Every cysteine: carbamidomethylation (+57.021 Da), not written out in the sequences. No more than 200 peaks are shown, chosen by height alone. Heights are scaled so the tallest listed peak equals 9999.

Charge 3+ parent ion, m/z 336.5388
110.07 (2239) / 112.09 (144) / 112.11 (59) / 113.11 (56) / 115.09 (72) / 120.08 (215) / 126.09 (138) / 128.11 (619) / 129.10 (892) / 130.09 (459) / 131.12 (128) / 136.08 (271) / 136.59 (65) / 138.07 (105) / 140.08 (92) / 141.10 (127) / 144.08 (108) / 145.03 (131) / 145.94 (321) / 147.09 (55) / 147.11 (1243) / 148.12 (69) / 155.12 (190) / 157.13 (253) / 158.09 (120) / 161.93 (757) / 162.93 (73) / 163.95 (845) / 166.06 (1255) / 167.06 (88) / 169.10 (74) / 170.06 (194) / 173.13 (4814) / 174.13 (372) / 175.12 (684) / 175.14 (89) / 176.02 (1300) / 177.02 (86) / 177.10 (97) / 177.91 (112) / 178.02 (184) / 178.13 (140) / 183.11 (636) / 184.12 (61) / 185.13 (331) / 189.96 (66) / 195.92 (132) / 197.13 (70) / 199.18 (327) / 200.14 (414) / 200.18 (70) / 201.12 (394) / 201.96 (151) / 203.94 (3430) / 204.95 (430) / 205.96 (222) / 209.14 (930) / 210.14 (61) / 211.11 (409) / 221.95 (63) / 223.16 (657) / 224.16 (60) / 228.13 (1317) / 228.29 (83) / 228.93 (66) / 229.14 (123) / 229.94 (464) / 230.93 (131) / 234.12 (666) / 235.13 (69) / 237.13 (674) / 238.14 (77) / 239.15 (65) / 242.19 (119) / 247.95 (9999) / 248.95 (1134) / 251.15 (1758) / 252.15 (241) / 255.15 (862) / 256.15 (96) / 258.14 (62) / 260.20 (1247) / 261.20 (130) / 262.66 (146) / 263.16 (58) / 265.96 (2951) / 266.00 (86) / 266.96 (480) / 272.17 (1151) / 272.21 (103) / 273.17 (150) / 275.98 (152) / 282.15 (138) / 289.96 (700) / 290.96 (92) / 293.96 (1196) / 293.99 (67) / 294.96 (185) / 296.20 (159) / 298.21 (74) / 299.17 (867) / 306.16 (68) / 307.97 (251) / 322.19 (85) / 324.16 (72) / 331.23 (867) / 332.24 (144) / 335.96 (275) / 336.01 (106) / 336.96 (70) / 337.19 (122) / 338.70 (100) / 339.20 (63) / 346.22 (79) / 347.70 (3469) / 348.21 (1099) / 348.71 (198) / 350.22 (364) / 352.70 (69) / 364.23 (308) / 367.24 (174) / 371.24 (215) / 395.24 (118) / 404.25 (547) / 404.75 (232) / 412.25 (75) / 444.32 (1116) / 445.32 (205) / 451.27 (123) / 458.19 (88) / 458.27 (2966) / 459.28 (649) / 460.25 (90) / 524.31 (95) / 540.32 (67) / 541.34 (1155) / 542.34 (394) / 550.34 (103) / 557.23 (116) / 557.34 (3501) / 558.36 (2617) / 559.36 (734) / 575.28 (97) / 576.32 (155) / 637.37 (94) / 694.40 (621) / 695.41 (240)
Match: SLIHVSVPR
Reliability: almost certain
Mods: none | Monoisotopic mass: 1006.5924 Da | Precursor error: +2.2 ppm | Bonds covered: 7 of 8 | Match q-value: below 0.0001 | Order taken from the database: S1-L2
Peak assignments: y1 (175.12), y2 (272.17), y2++ (136.59), y3 (371.24), y4 (458.27), y5 (557.34), y6 (694.40), y6++ (347.70), y7++ (404.25), b2 (201.12), b4 (451.27), b5 (550.34), b6 (637.37), y1-NH3 (158.09), y2-NH3 (255.15), y6-H2O++ (338.70), y7-H2O++ (395.24), b2-H2O (183.11), b3-H2O (296.20), a2 (173.13), int IHV (350.22), int LIH (364.23), Imm-H (110.07), Imm-R-NH3 (112.09), a2 13C (174.13), a2 13C2 (175.14), b2-H2O 13C (184.12), y2-NH3 13C (256.15), y2 13C (273.17), y6-H2O++ 13C (339.20), y6++ 13C (348.21), y6++ 13C2 (348.71), y7++ 13C (404.75), y4 13C (459.28), y6 13C (695.41)

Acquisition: The sample is from Bombyx mori. Sample details: material: whole animal; time: pupa, day 3 post-pupation; stage: pupa. The peptides result from digestion with trypsin. Which instrument and fragmentation? Orbitrap Exploris 480 and HCD.